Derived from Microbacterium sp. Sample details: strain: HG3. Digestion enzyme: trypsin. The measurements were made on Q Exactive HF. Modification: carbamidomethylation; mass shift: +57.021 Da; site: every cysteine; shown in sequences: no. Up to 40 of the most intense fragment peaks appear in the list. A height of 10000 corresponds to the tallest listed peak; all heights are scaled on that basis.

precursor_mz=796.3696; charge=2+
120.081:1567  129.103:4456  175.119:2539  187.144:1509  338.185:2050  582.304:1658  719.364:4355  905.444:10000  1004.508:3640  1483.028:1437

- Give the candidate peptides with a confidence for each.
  {"AGEDSQVWHMLYR": 0.99}

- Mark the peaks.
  [(175.119, "y1"), (338.185, "y2"), (582.304, "y4"), (719.364, "y5"), (905.444, "y6"), (1004.508, "y7")]

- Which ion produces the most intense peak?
  The signal at m/z 905.444 is annotated y6: the last 6 residues (WHMLYR), charge 1+.

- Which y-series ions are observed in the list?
  y1, y2, y4, y5, y6 and y7.